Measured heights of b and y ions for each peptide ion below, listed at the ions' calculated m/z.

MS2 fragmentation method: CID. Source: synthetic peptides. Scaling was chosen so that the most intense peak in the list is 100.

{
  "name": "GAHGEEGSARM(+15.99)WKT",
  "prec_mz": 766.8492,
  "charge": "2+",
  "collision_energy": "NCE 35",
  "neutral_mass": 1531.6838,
  "peakList": [[248.160,5,"y2+"],[266.125,4,"b3+"],[323.146,3,"b4+"],[398.665,1,"b9++"],[434.240,2,"y3+"],[452.189,9,"b5+"],[476.715,1,"b10++"],[476.737,1,"y8++"],[541.258,1,"y9++"],[550.233,2,"b11++"],[581.231,15,"b6+"],[581.275,15,"y4+"],[605.780,1,"y10++"],[634.290,9,"y11++"],[638.253,3,"b7+"],[643.273,31,"b12++"],[702.820,31,"y12++"],[707.320,100,"b13++"],[737.376,3,"y5+"],[738.338,3,"y13++"],[796.322,3,"b9+"],[808.413,2,"y6+"],[895.445,2,"y7+"],[952.423,22,"b10+"],[952.467,22,"y8+"],[1081.510,8,"y9+"],[1099.458,3,"b11+"],[1210.552,3,"y10+"],[1267.574,13,"y11+"],[1285.538,5,"b12+"],[1404.632,1,"y12+"]]
}

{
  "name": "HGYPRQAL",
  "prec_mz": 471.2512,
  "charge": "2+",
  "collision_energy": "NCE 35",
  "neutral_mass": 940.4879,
  "peakList": [[132.102,1,"y1+"],[195.088,38,"b2+"],[203.139,2,"y2+"],[228.106,1,"b4++"],[244.153,1,"y4++"],[292.679,1,"y5++"],[306.156,5,"b5++"],[331.198,1,"y3+"],[358.151,34,"b3+"],[370.185,9,"b6++"],[374.211,2,"y6++"],[402.722,1,"y7++"],[405.704,35,"b7++"],[455.204,1,"b4+"],[487.299,3,"y4+"],[584.352,100,"y5+"],[611.305,5,"b5+"],[739.363,1,"b6+"],[747.415,49,"y6+"],[804.436,94,"y7+"],[810.401,2,"b7+"]]
}

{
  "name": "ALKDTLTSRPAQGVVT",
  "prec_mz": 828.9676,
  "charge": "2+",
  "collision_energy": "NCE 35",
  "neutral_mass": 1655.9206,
  "peakList": [[313.223,1,"b3+"],[375.224,1,"y4+"],[414.240,1,"y8++"],[428.250,4,"b4+"],[503.282,1,"y5+"],[508.280,1,"y10++"],[529.298,2,"b5+"],[542.311,1,"b10++"],[574.320,1,"y6+"],[577.830,1,"b11++"],[615.346,1,"y12++"],[641.859,5,"b12++"],[642.382,11,"b6+"],[670.370,4,"b13++"],[671.372,15,"y7+"],[719.904,70,"b14++"],[736.907,12,"y14++"],[743.430,5,"b7+"],[769.438,100,"b15++"],[793.449,1,"y15++"],[830.462,1,"b8+"],[914.505,9,"y9+"],[986.563,26,"b9+"],[1015.553,16,"y10+"],[1083.616,1,"b10+"],[1128.637,5,"y11+"],[1154.653,5,"b11+"],[1229.685,7,"y12+"],[1282.711,3,"b12+"],[1339.733,1,"b13+"],[1344.712,7,"y13+"],[1438.801,2,"b14+"],[1472.807,1,"y14+"],[1537.870,1,"b15+"]]
}

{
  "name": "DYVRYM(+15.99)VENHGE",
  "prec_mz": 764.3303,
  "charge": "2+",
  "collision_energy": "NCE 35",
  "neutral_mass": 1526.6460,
  "peakList": [[279.098,5,"b2+"],[342.141,32,"y3+"],[342.651,32,"y6++"],[378.166,4,"b3+"],[416.169,1,"y7++"],[422.687,12,"b6++"],[456.184,33,"y4+"],[472.221,1,"b7++"],[497.700,1,"y8++"],[534.267,22,"b4+"],[536.742,2,"b8++"],[575.751,6,"y9++"],[585.226,29,"y5+"],[593.763,5,"b9++"],[625.285,11,"y10++"],[684.295,22,"y6+"],[690.804,83,"b11++"],[697.330,23,"b5+"],[706.817,100,"y11++"],[831.330,7,"y7+"],[844.366,26,"b6+"],[943.434,43,"b7+"],[994.393,17,"y8+"],[1072.477,94,"b8+"],[1150.495,6,"y9+"],[1186.520,93,"b9+"],[1249.563,2,"y10+"],[1323.579,3,"b10+"],[1380.600,1,"b11+"]]
}

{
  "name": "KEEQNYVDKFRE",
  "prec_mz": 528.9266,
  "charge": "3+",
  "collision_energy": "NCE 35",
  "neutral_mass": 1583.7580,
  "peakList": [[148.060,1,"y1+"],[194.097,1,"b3++"],[226.119,4,"y3++"],[258.127,2,"b4++"],[258.145,2,"b2+"],[290.166,18,"y4++"],[304.162,5,"y2+"],[315.148,2,"b5++"],[347.680,13,"y5++"],[387.187,3,"b3+"],[397.214,14,"y6++"],[446.214,1,"b7++"],[451.230,33,"y3+"],[478.745,8,"y7++"],[503.727,1,"b8++"],[515.246,2,"b4+"],[535.767,4,"y8++"],[579.325,26,"y4+"],[599.796,10,"y9++"],[629.289,19,"b5+"],[641.309,1,"b10++"],[664.318,69,"y10++"],[694.352,79,"y5+"],[728.839,100,"y11++"],[792.352,19,"b6+"],[793.420,30,"y6+"],[891.421,4,"b7+"],[956.484,3,"y7+"],[1006.448,9,"b8+"],[1070.526,2,"y8+"],[1134.543,1,"b9+"],[1198.585,1,"y9+"]]
}

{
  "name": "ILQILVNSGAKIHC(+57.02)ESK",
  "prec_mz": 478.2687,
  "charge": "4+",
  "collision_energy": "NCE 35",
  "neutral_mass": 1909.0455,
  "peakList": [[147.113,1,"y1+"],[182.097,1,"y3++"],[227.175,22,"b2+"],[234.145,3,"y2+"],[258.459,1,"y6+++"],[262.113,1,"y4++"],[301.157,1,"y7+++"],[324.836,1,"y8+++"],[343.843,1,"y9+++"],[355.234,12,"b3+"],[363.187,1,"y3+"],[372.854,2,"y10+++"],[387.184,1,"y6++"],[410.868,14,"y11+++"],[443.891,17,"y12+++"],[451.232,2,"y7++"],[463.286,1,"b13+++"],[468.318,10,"b4+"],[481.586,1,"y13+++"],[486.750,1,"y8++"],[515.261,9,"y9++"],[516.629,1,"b14+++"],[519.280,50,"y14+++"],[523.218,1,"y4+"],[558.777,9,"y10++"],[559.643,7,"b15+++"],[561.966,100,"y15+++"],[581.402,10,"b5+"],[599.661,35,"y16+++"],[615.798,34,"y11++"],[625.895,1,"b12++"],[660.277,2,"y5+"],[665.333,14,"y12++"],[680.471,2,"b6+"],[694.425,1,"b13++"],[721.875,10,"y13++"],[773.361,1,"y6+"],[774.440,1,"b14++"],[778.417,5,"y14++"],[794.513,1,"b7+"],[842.446,1,"y15++"],[882.477,1,"b16++"],[901.456,1,"y7+"],[1029.515,1,"y9+"]]
}

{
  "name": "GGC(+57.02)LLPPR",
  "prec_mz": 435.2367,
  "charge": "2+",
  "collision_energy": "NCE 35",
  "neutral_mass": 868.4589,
  "peakList": [[175.119,2,"y1+"],[272.172,2,"y2+"],[275.081,6,"b3+"],[298.200,1,"y5++"],[369.224,100,"y3+"],[378.215,6,"y6++"],[388.165,12,"b4+"],[406.726,4,"y7++"],[482.309,16,"y4+"],[501.249,93,"b5+"],[595.393,8,"y5+"],[598.302,2,"b6+"],[695.354,1,"b7+"],[755.423,6,"y6+"],[812.445,1,"y7+"]]
}

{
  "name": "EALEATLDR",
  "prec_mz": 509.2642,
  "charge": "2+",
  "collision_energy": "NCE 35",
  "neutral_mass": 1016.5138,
  "peakList": [[175.119,6,"y1+"],[201.087,7,"b2+"],[252.642,1,"y4++"],[288.161,1,"y5++"],[290.146,28,"y2+"],[314.171,17,"b3+"],[352.682,4,"y6++"],[403.230,43,"y3+"],[409.224,18,"y7++"],[443.214,10,"b4+"],[444.743,1,"y8++"],[504.278,54,"y4+"],[514.251,1,"b5+"],[575.315,100,"y5+"],[615.298,3,"b6+"],[704.357,40,"y6+"],[728.383,2,"b7+"],[817.441,15,"y7+"],[843.409,2,"b8+"],[888.479,1,"y8+"]]
}

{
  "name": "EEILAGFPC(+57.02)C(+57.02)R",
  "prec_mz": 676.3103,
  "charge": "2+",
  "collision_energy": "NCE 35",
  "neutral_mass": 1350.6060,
  "peakList": [[259.092,5,"b2+"],[335.150,1,"y2+"],[370.154,1,"y5++"],[372.177,10,"b3+"],[434.184,1,"y7++"],[485.261,7,"b4+"],[490.726,4,"y8++"],[495.180,3,"y3+"],[547.268,11,"y9++"],[556.298,21,"b5+"],[592.233,100,"y4+"],[611.789,3,"y10++"],[613.319,10,"b6+"],[739.301,20,"y5+"],[760.388,38,"b7+"],[796.323,77,"y6+"],[857.440,2,"b8+"],[867.360,34,"y7+"],[980.444,18,"y8+"],[1017.471,1,"b9+"],[1093.528,3,"y9+"],[1177.502,2,"b10+"],[1222.571,1,"y10+"]]
}

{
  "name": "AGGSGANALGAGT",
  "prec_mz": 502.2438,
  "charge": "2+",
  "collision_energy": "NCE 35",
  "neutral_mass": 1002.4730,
  "peakList": [[177.087,17,"y2+"],[186.087,2,"b3+"],[248.124,4,"y3+"],[273.119,6,"b4+"],[305.146,47,"y4+"],[330.141,4,"b5+"],[401.178,28,"b6+"],[418.230,53,"y5+"],[489.267,18,"y6+"],[515.221,15,"b7+"],[586.258,31,"b8+"],[603.310,38,"y7+"],[674.347,6,"y8+"],[699.342,100,"b9+"],[731.368,6,"y9+"],[756.363,17,"b10+"],[818.400,4,"y10+"],[827.401,83,"b11+"],[875.422,1,"y11+"],[884.422,20,"b12+"]]
}

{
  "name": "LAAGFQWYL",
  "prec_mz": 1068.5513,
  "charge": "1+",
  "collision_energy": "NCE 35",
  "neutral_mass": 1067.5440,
  "peakList": [[313.187,1,"b4+"],[460.255,4,"b5+"],[481.245,2,"y3+"],[588.314,17,"b6+"],[609.303,7,"y4+"],[756.372,18,"y5+"],[774.393,56,"b7+"],[813.393,2,"y6+"],[884.430,24,"y7+"],[937.457,100,"b8+"],[955.467,3,"y8+"]]
}

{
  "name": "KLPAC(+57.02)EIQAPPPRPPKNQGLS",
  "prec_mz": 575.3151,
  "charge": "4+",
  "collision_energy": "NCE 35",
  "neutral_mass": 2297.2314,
  "peakList": [[170.123,1,"b3++"],[219.134,1,"y2+"],[242.186,3,"b2+"],[276.155,1,"y3+"],[339.239,2,"b3+"],[350.178,2,"b6++"],[365.209,1,"y10+++"],[372.206,1,"y7++"],[397.560,2,"y11+++"],[404.214,1,"y4+"],[406.720,5,"b7++"],[410.276,2,"b4+"],[429.910,29,"y12+++"],[453.589,9,"y13+++"],[470.750,16,"b8++"],[496.276,7,"y14+++"],[506.268,41,"b9++"],[518.257,3,"y5+"],[519.285,5,"b14+++"],[533.970,9,"y15+++"],[547.309,24,"y10++"],[570.307,1,"b5+"],[594.335,1,"b16+++"],[595.836,10,"y11++"],[603.321,1,"b11++"],[630.328,3,"y17+++"],[632.349,2,"b17+++"],[644.362,100,"y12++"],[646.352,5,"y6+"],[651.847,2,"b12++"],[675.035,4,"b18+++"],[679.881,39,"y13++"],[686.358,12,"y19+++"],[694.042,5,"b19+++"],[699.349,13,"b6+"],[731.737,5,"b20+++"],[743.910,30,"y14++"],[778.424,4,"b14++"],[800.452,5,"y15++"],[812.433,12,"b7+"],[840.457,7,"y8+"],[890.998,2,"b16++"],[940.492,4,"b8+"],[944.989,1,"y17++"],[980.507,1,"y18++"],[996.559,1,"y9+"],[1011.529,4,"b9+"],[1029.033,1,"y19++"],[1040.560,1,"b19++"],[1085.576,1,"y20++"],[1093.611,1,"y10+"],[1097.102,1,"b20++"],[1108.582,1,"b10+"],[1287.717,1,"y12+"]]
}

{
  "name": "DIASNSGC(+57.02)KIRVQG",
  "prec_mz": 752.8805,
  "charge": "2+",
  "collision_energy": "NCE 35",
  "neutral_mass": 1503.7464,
  "peakList": [[229.118,7,"b2+"],[300.155,8,"b3+"],[303.166,3,"y3+"],[387.187,4,"b4+"],[459.253,74,"y8++"],[459.267,74,"y4+"],[467.208,2,"b9++"],[501.230,2,"b5+"],[502.769,9,"y9++"],[559.790,13,"y10++"],[572.352,38,"y5+"],[588.262,10,"b6+"],[601.801,64,"b11++"],[603.306,62,"y11++"],[638.825,100,"y12++"],[645.284,6,"b7+"],[651.335,17,"b12++"],[695.367,66,"y13++"],[700.446,30,"y6+"],[715.364,45,"b13++"],[805.315,3,"b8+"],[860.477,15,"y7+"],[917.499,43,"y8+"],[933.409,6,"b9+"],[1004.531,35,"y9+"],[1046.494,37,"b10+"],[1118.573,18,"y10+"],[1202.595,8,"b11+"],[1205.606,20,"y11+"],[1276.643,11,"y12+"],[1301.663,6,"b12+"],[1389.727,1,"y13+"]]
}

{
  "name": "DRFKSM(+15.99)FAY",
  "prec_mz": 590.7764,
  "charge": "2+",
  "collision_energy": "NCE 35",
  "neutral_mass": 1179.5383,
  "peakList": [[182.081,3,"y1+"],[253.118,5,"y2+"],[272.135,11,"b2+"],[274.153,1,"b4++"],[391.187,4,"b6++"],[400.187,5,"y3+"],[419.204,15,"b3+"],[464.721,16,"b7++"],[500.239,87,"b8++"],[533.263,100,"y8++"],[547.222,39,"y4+"],[547.299,39,"b4+"],[634.254,8,"y5+"],[634.331,8,"b5+"],[762.349,2,"y6+"],[781.366,12,"b6+"],[909.417,5,"y7+"],[928.435,5,"b7+"],[999.472,3,"b8+"]]
}